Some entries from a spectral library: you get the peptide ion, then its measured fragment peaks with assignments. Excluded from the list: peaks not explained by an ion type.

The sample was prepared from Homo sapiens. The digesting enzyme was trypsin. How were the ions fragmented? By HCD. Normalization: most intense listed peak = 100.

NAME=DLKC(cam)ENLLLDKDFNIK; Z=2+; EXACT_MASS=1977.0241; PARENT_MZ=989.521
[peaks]
MZ 120.081 INT 5 [imm. F]
MZ 129.102 INT 100 [y1-H2O]
MZ 130.086 INT 4 [y1-NH3]
MZ 147.113 INT 11 [y1]
MZ 201.123 INT 11 [a2]
MZ 260.196 INT 9 [y2]
MZ 262.119 INT 5 [int. FN]
MZ 290.081 INT 4 [int. C(cam)E]
MZ 339.201 INT 5 [b3-H2O]
MZ 357.212 INT 11 [b3]
MZ 374.239 INT 12 [y3]
MZ 404.121 INT 4 [int. C(cam)EN]
MZ 517.243 INT 12 [b4]
MZ 521.307 INT 25 [y4]
MZ 618.322 INT 4 [y5-H2O]
MZ 636.334 INT 12 [y5]
MZ 646.289 INT 10 [b5]
MZ 764.428 INT 22 [y6]
MZ 802.411 INT 5 [y13-H2O^2]
MZ 811.412 INT 11 [y13^2]
MZ 845.413 INT 4 [a7]
MZ 856.379 INT 4 [b7-NH3]
MZ 859.927 INT 8 [b14^2]
MZ 866.955 INT 6 [y14-NH3^2]
MZ 873.411 INT 9 [b7]
MZ 875.462 INT 19 [y14^2]
MZ 879.454 INT 21 [y7]
MZ 916.468 INT 5 [b15^2]
MZ 932.002 INT 16 [y15^2]
MZ 969.469 INT 5 [b8-NH3]
MZ 980.516 INT 7 [precursor-H2O^2]
MZ 981.008 INT 22 [precursor-NH3^2]
MZ 986.496 INT 13 [b8]
MZ 992.540 INT 24 [y8]
MZ 1099.576 INT 7 [b9]
MZ 1105.624 INT 24 [y9]
MZ 1214.604 INT 7 [b10]
MZ 1218.706 INT 9 [y10]
MZ 1332.747 INT 11 [y11]
MZ 1457.733 INT 8 [b12]
MZ 1461.798 INT 13 [y12]
MZ 1604.799 INT 7 [b13]
MZ 1621.824 INT 16 [y13]
Probability: 99%

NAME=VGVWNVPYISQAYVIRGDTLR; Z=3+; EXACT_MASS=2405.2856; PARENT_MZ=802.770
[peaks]
MZ 101.071 INT 5 [imm. Q]
MZ 129.102 INT 38 [a2]
MZ 136.076 INT 21 [imm. Y]
MZ 159.092 INT 42 [imm. W]
MZ 173.128 INT 5 [int. IS-CO]
MZ 175.119 INT 36 [y1]
MZ 186.124 INT 6 [y3-H2O^2]
MZ 187.144 INT 5 [int. TL-CO]
MZ 201.124 INT 10 [int. IS]
MZ 215.139 INT 10 [int. TL]
MZ 233.129 INT 21 [int. PY-CO]
MZ 256.166 INT 6 [b3]
MZ 261.124 INT 21 [int. PY]
MZ 301.129 INT 17 [int. WN]
MZ 372.227 INT 8 [y3-NH3]
MZ 389.251 INT 31 [y3]
MZ 400.196 INT 10 [int. VWN]
MZ 442.245 INT 5 [b4]
MZ 457.222 INT 6 [int. GVWN]
MZ 539.264 INT 12 [b5-NH3]
MZ 556.288 INT 6 [b5]
MZ 561.299 INT 6 [y5]
MZ 689.876 INT 7 [y12^2]
MZ 827.947 INT 6 [y14^2]
MZ 867.467 INT 5 [y15-H2O^2]
MZ 867.966 INT 8 [y15-NH3^2]
MZ 876.477 INT 100 [y15^2]
MZ 926.008 INT 11 [y16^2]
MZ 983.034 INT 11 [y17^2]
MZ 1075.583 INT 5 [y9-NH3]
Probability: 99%

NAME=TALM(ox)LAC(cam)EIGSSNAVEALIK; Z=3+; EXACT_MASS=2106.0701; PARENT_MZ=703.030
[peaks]
MZ 102.055 INT 82 [imm. E]
MZ 129.102 INT 100 [y1-H2O]
MZ 130.086 INT 36 [y1-NH3]
MZ 133.043 INT 35 [imm. C(cam)]
MZ 145.097 INT 32 [a2]
MZ 147.113 INT 68 [y1]
MZ 173.092 INT 57 [b2]
MZ 260.197 INT 47 [y2]
MZ 286.175 INT 42 [b3]
MZ 300.156 INT 35 [int. EIG]
MZ 314.170 INT 37 [int. EAL]
MZ 332.163 INT 43 [int. ALM(ox)]
MZ 373.280 INT 26 [y3]
MZ 415.199 INT 30 [b4-H2O]
MZ 433.211 INT 36 [b4]
MZ 444.316 INT 60 [y4]
MZ 546.296 INT 41 [b5]
MZ 573.361 INT 75 [y5]
MZ 599.319 INT 30 [b6-H2O]
MZ 617.334 INT 56 [b6]
MZ 672.427 INT 64 [y6]
MZ 743.463 INT 41 [y7]
MZ 842.408 INT 26 [b8-CH4SO]
MZ 857.500 INT 34 [y8]
MZ 944.532 INT 27 [y9]
MZ 1088.588 INT 70 [y11]
Probability: 99%